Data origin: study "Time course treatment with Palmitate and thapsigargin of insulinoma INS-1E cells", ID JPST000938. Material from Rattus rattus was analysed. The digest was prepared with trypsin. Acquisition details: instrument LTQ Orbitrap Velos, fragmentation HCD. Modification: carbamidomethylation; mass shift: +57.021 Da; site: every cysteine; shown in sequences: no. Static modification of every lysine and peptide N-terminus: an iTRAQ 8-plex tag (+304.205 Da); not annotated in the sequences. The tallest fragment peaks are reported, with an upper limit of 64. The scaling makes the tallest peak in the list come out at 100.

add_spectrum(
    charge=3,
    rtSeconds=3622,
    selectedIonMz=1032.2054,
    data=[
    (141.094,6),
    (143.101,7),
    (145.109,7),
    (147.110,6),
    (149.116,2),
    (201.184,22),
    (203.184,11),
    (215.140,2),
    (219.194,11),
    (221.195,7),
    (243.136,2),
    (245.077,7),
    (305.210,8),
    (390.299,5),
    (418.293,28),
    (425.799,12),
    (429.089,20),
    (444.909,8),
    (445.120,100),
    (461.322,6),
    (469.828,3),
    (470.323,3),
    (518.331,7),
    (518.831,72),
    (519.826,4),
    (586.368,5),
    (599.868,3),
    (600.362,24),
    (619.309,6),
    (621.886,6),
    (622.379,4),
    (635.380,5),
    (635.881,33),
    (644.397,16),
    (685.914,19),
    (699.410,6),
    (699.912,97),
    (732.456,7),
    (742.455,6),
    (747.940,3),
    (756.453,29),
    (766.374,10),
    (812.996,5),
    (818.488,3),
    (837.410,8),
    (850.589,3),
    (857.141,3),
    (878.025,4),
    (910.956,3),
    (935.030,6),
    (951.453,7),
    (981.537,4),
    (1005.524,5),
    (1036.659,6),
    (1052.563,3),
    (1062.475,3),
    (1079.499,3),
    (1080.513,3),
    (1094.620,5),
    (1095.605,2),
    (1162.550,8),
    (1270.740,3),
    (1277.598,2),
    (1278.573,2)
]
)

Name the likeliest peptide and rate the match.
IKADYAQLLEDM[Oxidation]QNAFRSLED
Assignment confidence: 99%
Competing matches: -

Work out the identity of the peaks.
b7^2 at 699.912, b4^2 at 518.831, b6^2 at 635.881, b8^2 at 756.453, b1 at 418.293, b5^2 at 600.362, b2^2 at 425.799, y6 at 766.374, y10-CH4SO at 1162.550, y7 at 837.410, cleaved tag at 305.210, y2-H2O at 245.077, y8 at 951.453, b11^2 at 935.030, y5 at 619.309, b4 at 1036.659, b3^2 at 461.322, a1 at 390.299, b9^2 at 812.996, y9 M+1 at 1080.513, y9-NH3 at 1062.475, b6 at 1270.740, b2 at 850.589, y9 at 1079.499, b8-NH3^2 at 747.940, int LE at 243.136, int LE-CO at 215.140

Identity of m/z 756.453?
m/z 756.453 is assigned as b8^2, that is, the first 8 residues (IKADYAQL), charge 2+.